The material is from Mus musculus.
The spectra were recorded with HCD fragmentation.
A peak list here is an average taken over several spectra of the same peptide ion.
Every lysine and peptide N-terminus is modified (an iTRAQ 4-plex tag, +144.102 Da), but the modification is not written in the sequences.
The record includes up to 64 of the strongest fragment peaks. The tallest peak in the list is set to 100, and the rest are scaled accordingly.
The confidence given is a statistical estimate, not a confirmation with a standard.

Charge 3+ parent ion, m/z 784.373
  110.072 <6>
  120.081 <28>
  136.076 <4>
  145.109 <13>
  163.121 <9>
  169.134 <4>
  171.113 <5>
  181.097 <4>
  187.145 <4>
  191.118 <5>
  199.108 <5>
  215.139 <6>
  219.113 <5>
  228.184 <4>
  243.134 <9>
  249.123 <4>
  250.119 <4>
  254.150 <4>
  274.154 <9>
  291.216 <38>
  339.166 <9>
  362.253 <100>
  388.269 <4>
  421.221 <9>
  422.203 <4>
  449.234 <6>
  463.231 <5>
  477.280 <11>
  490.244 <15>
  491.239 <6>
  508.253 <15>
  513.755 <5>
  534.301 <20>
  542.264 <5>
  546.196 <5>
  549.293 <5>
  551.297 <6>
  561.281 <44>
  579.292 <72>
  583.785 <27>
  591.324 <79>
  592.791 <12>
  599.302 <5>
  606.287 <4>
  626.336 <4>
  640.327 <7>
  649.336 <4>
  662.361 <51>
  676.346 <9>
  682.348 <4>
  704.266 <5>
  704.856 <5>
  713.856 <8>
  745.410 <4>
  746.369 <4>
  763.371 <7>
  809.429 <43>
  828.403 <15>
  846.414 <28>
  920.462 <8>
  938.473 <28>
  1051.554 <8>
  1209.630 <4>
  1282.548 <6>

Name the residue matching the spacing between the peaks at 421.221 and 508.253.
The separation is 87.032, consistent with serine (S) at residue mass 87.032.

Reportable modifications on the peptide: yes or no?
Yes, specifically phosphorylation on T7.

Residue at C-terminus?
Residue: lysine (K).

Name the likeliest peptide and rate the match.
EFSAPST(+79.97)PTGTLEFAGGDAK
Conf.: 0.90
Competing matches: none close

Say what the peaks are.
120.081 (F immonium), 145.109 (intact tag), 171.113 (int. PT-CO), 181.097 (int. PT-H2O), 187.145 (int. TL-CO), 191.118 (int. FA-CO), 199.108 (int. PT), 215.139 (int. TL), 219.113 (int. FA), 243.134 (int. LE), 274.154 (b1), 291.216 (y1), 362.253 (y2), 421.221 (b2), 477.280 (y3), 490.244 (b3-H2O), 491.239 (b3-H2O iso1), 508.253 (b3), 534.301 (y4), 551.297 (a4), 561.281 (b4-H2O), 579.292 (b4), 591.324 (y5), 599.302 (int. PTGTLE), 662.361 (y6), 676.346 (b5), 763.371 (b6), 809.429 (y7), 846.414 (b7-H3PO4), 920.462 (y8-H2O), 938.473 (y8), 1051.554 (y9), 1209.630 (y11), 1282.548 (b11-H2O)

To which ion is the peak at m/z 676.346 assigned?
The identity of the m/z 676.346 peak is b5: the first 5 residues (EFSAP), charge 1+.

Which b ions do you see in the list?
b1, b2, b3, b4, b5 and b6.

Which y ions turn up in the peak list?
y1, y2, y3, y4, y5, y6, y7, y8, y9 and y11.